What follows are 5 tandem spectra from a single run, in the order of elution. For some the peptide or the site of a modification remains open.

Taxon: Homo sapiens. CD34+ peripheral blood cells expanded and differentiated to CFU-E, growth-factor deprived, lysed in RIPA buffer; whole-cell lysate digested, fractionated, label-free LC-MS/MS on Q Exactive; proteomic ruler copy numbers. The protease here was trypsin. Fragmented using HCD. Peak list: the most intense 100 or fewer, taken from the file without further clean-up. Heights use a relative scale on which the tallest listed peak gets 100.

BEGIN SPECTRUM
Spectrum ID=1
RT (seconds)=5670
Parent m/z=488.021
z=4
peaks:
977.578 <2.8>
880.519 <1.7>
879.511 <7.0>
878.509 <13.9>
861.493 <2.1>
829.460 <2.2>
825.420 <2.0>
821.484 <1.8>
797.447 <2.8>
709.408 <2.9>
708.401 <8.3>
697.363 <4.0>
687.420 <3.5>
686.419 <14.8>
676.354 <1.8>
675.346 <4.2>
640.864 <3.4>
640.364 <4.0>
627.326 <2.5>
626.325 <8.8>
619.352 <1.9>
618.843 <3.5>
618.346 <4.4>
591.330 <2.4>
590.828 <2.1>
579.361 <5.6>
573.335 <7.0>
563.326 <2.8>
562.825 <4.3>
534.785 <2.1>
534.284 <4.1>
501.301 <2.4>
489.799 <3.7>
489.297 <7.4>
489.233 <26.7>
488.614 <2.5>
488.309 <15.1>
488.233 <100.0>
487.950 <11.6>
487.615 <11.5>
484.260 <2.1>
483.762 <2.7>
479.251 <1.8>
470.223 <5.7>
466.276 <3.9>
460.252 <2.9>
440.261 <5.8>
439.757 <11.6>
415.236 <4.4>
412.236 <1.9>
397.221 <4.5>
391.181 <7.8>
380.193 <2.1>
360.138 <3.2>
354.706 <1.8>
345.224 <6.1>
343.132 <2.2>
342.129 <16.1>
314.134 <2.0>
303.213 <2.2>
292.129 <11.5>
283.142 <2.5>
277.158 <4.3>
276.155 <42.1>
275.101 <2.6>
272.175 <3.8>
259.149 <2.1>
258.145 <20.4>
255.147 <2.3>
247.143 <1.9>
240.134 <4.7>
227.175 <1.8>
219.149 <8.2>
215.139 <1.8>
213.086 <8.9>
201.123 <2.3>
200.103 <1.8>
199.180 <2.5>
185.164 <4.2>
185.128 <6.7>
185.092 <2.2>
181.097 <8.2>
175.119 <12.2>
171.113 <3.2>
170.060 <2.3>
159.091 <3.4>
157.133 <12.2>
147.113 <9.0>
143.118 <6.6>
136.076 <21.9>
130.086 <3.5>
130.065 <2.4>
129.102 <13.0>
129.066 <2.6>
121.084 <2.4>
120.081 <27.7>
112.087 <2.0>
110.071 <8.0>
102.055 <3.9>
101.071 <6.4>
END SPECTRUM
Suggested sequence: KGQTPGGAQFVGLELYKR, firm
Mods: none
Calculated mass: 1948.0530 Da
Share of listed intensity explained: 30%
Protein: Cullin-1 (CUL1, Q13616)
Interpreted peaks:
ion	m/z
y1	175.119
y2	303.213
y3	466.276
y4	579.361
y5	708.401
y5²⁺	354.706
y6	821.484
y7	878.509
y7²⁺	439.757
y8	977.578
y9²⁺	562.825
b7	626.325
b8	697.363
b9	825.420
y10-NH3²⁺	618.346
b4-H2O	397.221
precursor-NH3⁴⁺	483.762
internal-GA	129.066
internal-GL-CO	143.118
internal-GL	171.113
internal-AQ	200.103
internal-FV-CO	219.149
internal-FV	247.143
internal-PGGA	283.142
immonium Q	101.071
immonium E	102.055
immonium R-NH3	112.087
immonium F	120.081
immonium Y	136.076
immonium F M+1	121.084
y7²⁺ M+1	440.261
y9²⁺ M+1	563.326
y10-NH3²⁺ M+1	618.843
b7 M+1	627.326
y5 M+1	709.408
y7 M+1	879.511
y7 M+2	880.519

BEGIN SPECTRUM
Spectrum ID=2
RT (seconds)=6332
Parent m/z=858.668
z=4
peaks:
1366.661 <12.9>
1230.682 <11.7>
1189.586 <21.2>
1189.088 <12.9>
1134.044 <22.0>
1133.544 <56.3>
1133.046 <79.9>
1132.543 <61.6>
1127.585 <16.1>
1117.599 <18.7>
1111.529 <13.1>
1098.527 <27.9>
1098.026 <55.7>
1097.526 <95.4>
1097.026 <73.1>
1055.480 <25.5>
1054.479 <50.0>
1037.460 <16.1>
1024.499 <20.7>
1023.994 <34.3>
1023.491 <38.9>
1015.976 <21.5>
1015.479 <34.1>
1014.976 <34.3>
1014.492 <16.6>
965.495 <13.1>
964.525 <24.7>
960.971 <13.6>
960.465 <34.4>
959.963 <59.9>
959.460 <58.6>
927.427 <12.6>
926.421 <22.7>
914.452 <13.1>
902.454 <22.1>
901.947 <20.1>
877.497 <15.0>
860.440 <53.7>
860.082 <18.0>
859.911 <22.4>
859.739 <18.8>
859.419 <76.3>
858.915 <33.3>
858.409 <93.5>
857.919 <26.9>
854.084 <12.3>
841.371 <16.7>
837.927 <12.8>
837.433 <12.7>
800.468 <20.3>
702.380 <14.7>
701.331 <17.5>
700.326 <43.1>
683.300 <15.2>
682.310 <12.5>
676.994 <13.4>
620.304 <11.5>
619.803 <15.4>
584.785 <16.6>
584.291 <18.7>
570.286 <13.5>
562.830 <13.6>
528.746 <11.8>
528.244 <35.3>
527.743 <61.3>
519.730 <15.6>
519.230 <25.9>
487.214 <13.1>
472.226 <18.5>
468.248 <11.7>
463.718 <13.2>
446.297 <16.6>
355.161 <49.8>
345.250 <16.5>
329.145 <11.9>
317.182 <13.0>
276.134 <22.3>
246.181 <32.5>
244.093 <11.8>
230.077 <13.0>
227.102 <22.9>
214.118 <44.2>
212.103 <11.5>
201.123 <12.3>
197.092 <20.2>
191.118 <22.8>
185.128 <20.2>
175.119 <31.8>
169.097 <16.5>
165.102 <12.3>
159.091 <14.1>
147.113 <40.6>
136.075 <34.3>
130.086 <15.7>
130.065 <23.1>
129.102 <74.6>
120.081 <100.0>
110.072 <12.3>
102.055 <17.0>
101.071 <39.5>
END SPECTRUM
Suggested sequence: VNDNKEPEQIAFQDEDEAQLNKENWTVVK with an M+1 precursor, good
Mods: none
Calculated mass: 3429.6325 Da
Share of listed intensity explained: 76%
Protein: Chromatin assembly factor 1 subunit B (CHAF1B, Q13112)
Interpreted peaks:
ion	m/z
y1	147.113
y2	246.181
y3	345.250
y4	446.297
y9	1117.599
y10	1230.682
y14²⁺	837.433
y15²⁺	901.947
y16²⁺	959.460
y17²⁺	1023.491
y18²⁺	1097.026
y19²⁺	1132.543
y20²⁺	1189.088
b2	214.118
b3	329.145
b6	700.326
b8	926.421
b8²⁺	463.718
b9	1054.479
b9²⁺	527.743
b10²⁺	584.291
b11²⁺	619.803
y1-H2O	129.102
y1-NH3	130.086
y17-H2O²⁺	1014.492
y17-NH3²⁺	1014.976
b2-NH3	197.092
b6-H2O	682.310
b6-NH3	683.300
b9-NH3	1037.460
b9-NH3²⁺	519.230
precursor⁴⁺	858.409
internal-IA	185.128
internal-TV	201.123
internal-EP	227.102
internal-ND	230.077
internal-QD	244.093
internal-FQ	276.134
internal-PEQ	355.161
internal-PEQI	468.248
internal-DNKE	487.214
immonium Q	101.071
immonium E	102.055
immonium F	120.081
immonium W	159.091
b9-NH3²⁺ M+1	519.730
b9²⁺ M+1	528.244
b9²⁺ M+2	528.746
b11²⁺ M+1	620.304
b6 M+1	701.331
y14²⁺ M+1	837.927
y15²⁺ M+1	902.454
b8 M+1	927.427
y16²⁺ M+1	959.963
y16²⁺ M+2	960.465
y16²⁺ M+3	960.971
y17-NH3²⁺ M+1	1015.479
y17-NH3²⁺ M+2	1015.976
y17²⁺ M+1	1023.994
y17²⁺ M+2	1024.499
b9 M+1	1055.480
y18²⁺ M+1	1097.526
y18²⁺ M+2	1098.026
y18²⁺ M+3	1098.527
y19²⁺ M+1	1133.046
y19²⁺ M+2	1133.544
y19²⁺ M+3	1134.044
y20²⁺ M+1	1189.586

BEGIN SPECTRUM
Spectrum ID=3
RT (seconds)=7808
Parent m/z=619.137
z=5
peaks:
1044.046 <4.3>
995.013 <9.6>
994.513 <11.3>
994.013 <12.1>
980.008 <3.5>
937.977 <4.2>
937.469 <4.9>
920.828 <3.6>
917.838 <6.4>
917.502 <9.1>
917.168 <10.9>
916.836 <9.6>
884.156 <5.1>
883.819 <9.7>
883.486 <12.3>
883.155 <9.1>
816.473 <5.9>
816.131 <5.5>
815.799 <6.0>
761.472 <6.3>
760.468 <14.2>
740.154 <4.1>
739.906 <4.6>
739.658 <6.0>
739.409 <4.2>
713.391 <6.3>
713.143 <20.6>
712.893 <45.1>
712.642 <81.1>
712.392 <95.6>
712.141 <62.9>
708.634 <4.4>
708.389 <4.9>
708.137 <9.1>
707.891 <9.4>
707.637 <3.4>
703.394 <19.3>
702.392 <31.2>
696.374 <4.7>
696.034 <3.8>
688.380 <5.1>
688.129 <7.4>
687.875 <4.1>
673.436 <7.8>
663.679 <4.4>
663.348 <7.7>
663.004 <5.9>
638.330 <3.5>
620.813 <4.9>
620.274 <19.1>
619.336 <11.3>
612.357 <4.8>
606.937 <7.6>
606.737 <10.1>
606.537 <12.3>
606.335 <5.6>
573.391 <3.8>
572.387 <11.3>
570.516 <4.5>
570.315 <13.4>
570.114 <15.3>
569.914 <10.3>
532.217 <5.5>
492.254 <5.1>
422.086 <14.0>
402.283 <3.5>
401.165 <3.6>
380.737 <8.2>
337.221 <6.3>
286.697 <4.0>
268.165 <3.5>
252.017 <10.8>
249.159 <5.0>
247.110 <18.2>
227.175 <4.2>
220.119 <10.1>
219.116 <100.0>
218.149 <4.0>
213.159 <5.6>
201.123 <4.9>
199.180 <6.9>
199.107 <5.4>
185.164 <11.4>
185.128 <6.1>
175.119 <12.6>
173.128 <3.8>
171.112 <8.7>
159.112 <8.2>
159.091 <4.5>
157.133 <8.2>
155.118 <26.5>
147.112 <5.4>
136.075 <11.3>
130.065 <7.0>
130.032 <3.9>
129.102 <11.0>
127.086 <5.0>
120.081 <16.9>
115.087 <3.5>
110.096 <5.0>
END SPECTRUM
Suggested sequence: M(ox)VPTSDKGRFYAFGRVFSGLVSTGLKVR, good
Mods: oxidation on M1
Calculated mass: 3090.6437 Da
Share of listed intensity explained: 35%
Protein: Elongation factor 2 (EEF2, P13639)
Interpreted peaks:
ion	m/z
y1	175.119
y3	402.283
y5	572.387
y5²⁺	286.697
y6	673.436
y6²⁺	337.221
y7	760.468
y7²⁺	380.737
y22³⁺	815.799
y24³⁺	883.155
y25³⁺	916.836
y26⁵⁺	569.914
b2	247.110
a2	219.116
precursor-CH4SO⁵⁺	606.335
internal-PTSD	401.165
immonium F	120.081
immonium Y	136.075
a2 M+1	220.119
y26⁵⁺ M+1	570.114
y26⁵⁺ M+2	570.315
y26⁵⁺ M+3	570.516
y5 M+1	573.391
precursor-CH4SO⁵⁺ M+1	606.537
precursor-CH4SO⁵⁺ M+2	606.737
precursor-CH4SO⁵⁺ M+3	606.937
y7 M+1	761.472
y22³⁺ M+1	816.131
y22³⁺ M+2	816.473
y24³⁺ M+1	883.486
y24³⁺ M+2	883.819
y24³⁺ M+3	884.156
y25³⁺ M+1	917.168
y25³⁺ M+2	917.502
y25³⁺ M+3	917.838

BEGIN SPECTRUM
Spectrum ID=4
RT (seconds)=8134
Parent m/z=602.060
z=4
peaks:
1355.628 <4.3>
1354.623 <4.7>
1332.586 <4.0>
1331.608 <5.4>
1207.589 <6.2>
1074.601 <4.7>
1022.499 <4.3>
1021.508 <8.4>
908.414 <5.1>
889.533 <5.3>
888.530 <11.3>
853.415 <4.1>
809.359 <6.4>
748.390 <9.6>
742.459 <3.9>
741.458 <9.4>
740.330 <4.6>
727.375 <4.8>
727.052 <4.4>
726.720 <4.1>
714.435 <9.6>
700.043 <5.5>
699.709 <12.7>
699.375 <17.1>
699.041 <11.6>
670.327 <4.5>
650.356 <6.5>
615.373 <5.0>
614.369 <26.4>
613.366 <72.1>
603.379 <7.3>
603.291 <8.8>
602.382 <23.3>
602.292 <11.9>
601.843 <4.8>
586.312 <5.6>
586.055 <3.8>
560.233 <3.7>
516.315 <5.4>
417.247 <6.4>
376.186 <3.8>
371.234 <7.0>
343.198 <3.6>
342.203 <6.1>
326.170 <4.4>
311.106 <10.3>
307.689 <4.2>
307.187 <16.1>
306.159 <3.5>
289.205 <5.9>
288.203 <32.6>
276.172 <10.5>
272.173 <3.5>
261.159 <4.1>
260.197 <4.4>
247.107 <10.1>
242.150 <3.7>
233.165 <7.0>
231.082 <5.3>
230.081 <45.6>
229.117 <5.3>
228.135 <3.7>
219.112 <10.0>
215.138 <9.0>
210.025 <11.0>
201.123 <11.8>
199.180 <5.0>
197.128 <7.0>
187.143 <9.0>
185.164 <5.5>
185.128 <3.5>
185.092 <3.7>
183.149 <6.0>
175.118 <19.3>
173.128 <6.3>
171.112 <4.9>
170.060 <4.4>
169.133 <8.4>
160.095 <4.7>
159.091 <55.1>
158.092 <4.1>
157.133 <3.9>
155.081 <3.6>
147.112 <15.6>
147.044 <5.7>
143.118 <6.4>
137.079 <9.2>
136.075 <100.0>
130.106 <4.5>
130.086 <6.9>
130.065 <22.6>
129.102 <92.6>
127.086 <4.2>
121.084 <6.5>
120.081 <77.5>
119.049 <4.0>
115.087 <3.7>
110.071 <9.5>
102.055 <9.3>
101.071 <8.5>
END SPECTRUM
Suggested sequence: YM(ox)FFNREDVLWFKPVELR, firm
Mods: oxidation on M2
Calculated mass: 2404.2038 Da
Share of listed intensity explained: 55%
Protein: Pre-rRNA-processing protein TSR1 homolog (TSR1, Q2NL82)
Interpreted peaks:
ion	m/z
y1	175.118
y2	288.203
y3	417.247
y4	516.315
y5	613.366
y5²⁺	307.187
y6	741.458
y6²⁺	371.234
y7	888.530
y8	1074.601
y16³⁺	699.041
b2	311.106
b8²⁺	560.233
b10	1331.608
y1-NH3	158.092
b2-CH4SO	247.107
precursor-CH4SO⁴⁺	586.055
internal-PV-CO	169.133
internal-PV	197.128
internal-VE-CO	201.123
internal-VE	229.117
internal-FK	276.172
internal-PVE	326.170
internal-VEL	342.203
immonium E	102.055
immonium F	120.081
immonium Y	136.075
immonium W	159.091
immonium F M+1	121.084
immonium Y M+1	137.079
immonium W M+1	160.095
y2 M+1	289.205
y5²⁺ M+1	307.689
y5 M+1	614.369
y5 M+2	615.373
y16³⁺ M+1	699.375
y16³⁺ M+2	699.709
y16³⁺ M+3	700.043
y6 M+1	742.459
y7 M+1	889.533

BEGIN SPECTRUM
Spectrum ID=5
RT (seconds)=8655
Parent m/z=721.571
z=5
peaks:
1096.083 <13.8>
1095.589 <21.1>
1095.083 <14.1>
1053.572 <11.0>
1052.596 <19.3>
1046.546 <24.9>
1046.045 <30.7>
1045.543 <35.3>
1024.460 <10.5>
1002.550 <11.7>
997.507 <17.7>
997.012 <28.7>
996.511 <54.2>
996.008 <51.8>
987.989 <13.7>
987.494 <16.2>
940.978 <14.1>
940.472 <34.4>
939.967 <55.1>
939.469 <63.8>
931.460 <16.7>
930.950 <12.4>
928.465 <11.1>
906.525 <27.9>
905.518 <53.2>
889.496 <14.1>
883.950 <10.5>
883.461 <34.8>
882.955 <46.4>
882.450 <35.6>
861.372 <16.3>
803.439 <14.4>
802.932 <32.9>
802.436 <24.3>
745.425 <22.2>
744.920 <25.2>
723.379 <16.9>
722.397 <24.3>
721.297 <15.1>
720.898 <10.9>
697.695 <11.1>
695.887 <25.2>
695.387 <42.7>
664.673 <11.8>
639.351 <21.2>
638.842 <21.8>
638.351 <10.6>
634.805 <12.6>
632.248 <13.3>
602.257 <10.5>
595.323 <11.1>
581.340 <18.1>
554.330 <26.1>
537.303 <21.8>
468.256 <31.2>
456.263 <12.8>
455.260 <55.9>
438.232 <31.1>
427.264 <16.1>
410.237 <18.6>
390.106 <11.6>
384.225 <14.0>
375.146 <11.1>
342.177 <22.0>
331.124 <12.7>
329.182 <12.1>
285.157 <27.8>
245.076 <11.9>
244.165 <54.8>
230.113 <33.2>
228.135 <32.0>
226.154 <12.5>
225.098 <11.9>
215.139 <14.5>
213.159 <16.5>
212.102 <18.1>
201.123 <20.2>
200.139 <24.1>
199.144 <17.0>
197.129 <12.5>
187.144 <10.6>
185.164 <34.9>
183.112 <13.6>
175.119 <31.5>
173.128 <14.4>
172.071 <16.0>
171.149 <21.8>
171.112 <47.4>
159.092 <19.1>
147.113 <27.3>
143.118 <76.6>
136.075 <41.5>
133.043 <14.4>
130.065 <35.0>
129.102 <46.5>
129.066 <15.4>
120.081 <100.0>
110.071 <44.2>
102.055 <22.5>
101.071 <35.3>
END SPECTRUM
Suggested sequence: AVGNIVTGTDEQTQVVLNC(cam)DVLSHFPNLLSHPK with an M+1 precursor, fair; alternatively AVGNIVTGTDEQ(deam)TQVVLNC(cam)DVLSHFPNLLSHPK, speculative; alternatively AVGNIVTGTDEQTQ(deam)VVLNC(cam)DVLSHFPNLLSHPK, speculative
Protein: Importin subunit alpha-4 (KPNA3, O00505)
Interpreted peaks for the first candidate:
ion	m/z
y1	147.113
y2	244.165
y4	468.256
y5	581.340
y8	905.518
y9	1052.596
y10²⁺	595.323
y11²⁺	638.842
y12²⁺	695.387
y13²⁺	744.920
y14²⁺	802.436
y15²⁺	882.450
y16²⁺	939.469
y17²⁺	996.008
y18²⁺	1045.543
y19²⁺	1095.083
b2	171.112
b3	228.135
b4	342.177
b5	455.260
b6	554.330
b10	928.465
y1-H2O	129.102
y2-H2O	226.154
y16-NH3²⁺	930.950
y17-NH3²⁺	987.494
b5-NH3	438.232
b6-NH3	537.303
b7-NH3	638.351
a2	143.118
a3	200.139
a5	427.264
internal-VV-CO	171.149
internal-GN	172.071
internal-VT-CO	173.128
internal-VT-H2O	183.112
internal-IV-CO	185.164
internal-VV	199.144
internal-VT	201.123
internal-PN	212.102
internal-IV	213.159
internal-SH	225.098
internal-QT	230.113
internal-DE	245.076
internal-GNI	285.157
internal-TQV	329.182
internal-VGNI	384.225
internal-NC(cam)D	390.106
immonium Q	101.071
immonium E	102.055
immonium H	110.071
immonium F	120.081
immonium C(cam)	133.043
b5 M+1	456.263
b7-NH3 M+1	639.351
y12²⁺ M+1	695.887
y13²⁺ M+1	745.425
y14²⁺ M+1	802.932
y14²⁺ M+2	803.439
y15²⁺ M+1	882.955
y15²⁺ M+2	883.461
y8 M+1	906.525
y16²⁺ M+1	939.967
y16²⁺ M+2	940.472
y16²⁺ M+3	940.978
y17-NH3²⁺ M+1	987.989
y17²⁺ M+1	996.511
y17²⁺ M+2	997.012
y17²⁺ M+3	997.507
y18²⁺ M+1	1046.045
y18²⁺ M+2	1046.546
y19²⁺ M+1	1095.589
y19²⁺ M+2	1096.083